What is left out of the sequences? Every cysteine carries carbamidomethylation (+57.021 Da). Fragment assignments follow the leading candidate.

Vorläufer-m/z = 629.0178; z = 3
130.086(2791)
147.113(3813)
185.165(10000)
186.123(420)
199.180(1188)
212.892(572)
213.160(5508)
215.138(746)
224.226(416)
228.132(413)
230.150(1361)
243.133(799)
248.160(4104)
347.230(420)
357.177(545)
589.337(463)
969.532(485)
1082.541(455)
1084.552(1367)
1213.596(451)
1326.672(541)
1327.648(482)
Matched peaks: 147.11 is y1+ | 248.16 is y2+ | 347.23 is y3+ | 213.16 is b2+ | 130.09 is y1-NH3+ | 230.15 is y2-H2O+ | 185.17 is a2+ | 215.14 is int LE-CO | 243.13 is int LE | 357.18 is int LEN
Proposed peptide: VLLENLLRTEDGANVTK
How sure: probable
Modifications: none
Monoisotopic mass: 1884.0316 Da
Bonds covered: 4 of 16

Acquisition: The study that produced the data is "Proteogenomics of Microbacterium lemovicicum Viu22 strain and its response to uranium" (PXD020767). Sample origin: Microbacterium sp. LEw-1055. The proteins were cleaved with trypsin. The data come from Q Exactive HF.